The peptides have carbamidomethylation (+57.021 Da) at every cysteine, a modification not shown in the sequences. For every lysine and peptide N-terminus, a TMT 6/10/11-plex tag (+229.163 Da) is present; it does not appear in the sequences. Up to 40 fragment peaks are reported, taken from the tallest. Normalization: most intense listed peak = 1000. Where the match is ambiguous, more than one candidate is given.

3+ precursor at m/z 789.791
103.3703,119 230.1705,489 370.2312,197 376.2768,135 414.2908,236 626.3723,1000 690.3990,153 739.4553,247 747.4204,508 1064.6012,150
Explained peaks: tag ion = 230.1705, y1 = 376.2768, b2 = 414.2908, b4 = 626.3723, y4 = 690.3990, b5 = 739.4553, y5 = 747.4204, b9-18 = 1064.6012
Shortlist: {"ALPDLQAGSVVVLQGGEQK": 0.90}
Modifications: only the fixed ones
Elemental formula: C99[13C]8H181N25[15N]2O32
Monoisotopic mass: 2366.3575 Da
Explained intensity: 90%
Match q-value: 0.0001
Protein: Xaa-Pro dipeptidase (pepd, Q7SXT5)
Species: Danio rerio
Observed mass: 2366.351 Da

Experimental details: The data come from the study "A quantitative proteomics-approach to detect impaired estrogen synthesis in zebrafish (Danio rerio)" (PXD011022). The biological material was derived from Danio rerio. Zebrafish were exposed for 21 days to the aromatase inhibitor fadrozole at 0, 0.1, 1 and 10 µg/L in a fish short-term reproduction assay to link aromatase inhibition with reproductive effects. Liver and gonad proteomes of each sex were quantified by TMT-6plex, with the dose groups and replicates pooled into one multiplexed run per tissue. The sample: material: liver; time: 21 days exposure. Cleaved with trypsin. Acquired on Q Exactive.